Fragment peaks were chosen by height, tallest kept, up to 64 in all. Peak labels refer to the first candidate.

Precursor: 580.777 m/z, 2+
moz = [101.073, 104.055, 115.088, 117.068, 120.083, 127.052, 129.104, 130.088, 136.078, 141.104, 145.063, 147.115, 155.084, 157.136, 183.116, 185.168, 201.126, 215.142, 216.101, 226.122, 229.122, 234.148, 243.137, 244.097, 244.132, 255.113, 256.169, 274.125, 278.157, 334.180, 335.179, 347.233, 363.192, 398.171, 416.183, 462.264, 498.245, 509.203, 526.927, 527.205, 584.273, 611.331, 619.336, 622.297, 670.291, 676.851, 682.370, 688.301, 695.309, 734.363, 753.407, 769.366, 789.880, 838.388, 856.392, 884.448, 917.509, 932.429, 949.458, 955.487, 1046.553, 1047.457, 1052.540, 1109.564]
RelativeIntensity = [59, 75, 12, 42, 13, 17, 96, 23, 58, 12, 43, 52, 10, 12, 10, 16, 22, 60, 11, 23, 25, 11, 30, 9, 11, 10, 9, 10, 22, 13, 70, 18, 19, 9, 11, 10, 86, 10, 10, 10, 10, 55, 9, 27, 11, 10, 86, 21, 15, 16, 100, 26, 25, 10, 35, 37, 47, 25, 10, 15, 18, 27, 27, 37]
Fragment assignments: y1 at 147.115 | y3 at 363.192 | y4 at 462.264 | y5 at 622.297 | y6 at 769.366 | y7 at 932.429 | y8 at 1047.457 | b2 at 229.122 | y1-H2O at 129.104 | y1-NH3 at 130.088 | a2 at 201.126 | imm. F at 120.083 | imm. Y at 136.078
Interpretation: IDYFC(cam)VSEK (very high, 99%)
Modified residues: carbamidomethylation on C5; Elemental formula: C52H77N11O17S; Cleavages seen: 7 of 8; Order not fixed by the main ion series: S7-E8
Looks chimeric with: GSQDDKGPAMAALYGMK (3+, m/z 580.62): b2 at 145.063 | y2 at 278.157 | y3 at 335.179 | y4 at 498.245 | y5 at 611.331 | y6 at 682.370 | b7 at 688.301 | y7 at 753.407 | b9 at 856.392 | y8 at 884.448 | y9 at 955.487 | y10 at 1052.540 | y11 at 1109.564

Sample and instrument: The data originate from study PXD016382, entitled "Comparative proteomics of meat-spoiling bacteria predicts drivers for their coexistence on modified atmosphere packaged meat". Sample details: material: bacterial cells; medium: meat simulation medium; time: exponential growth phase. The peptides result from digestion with trypsin. Acquisition details: instrument Q Exactive HF-X, fragmentation HCD.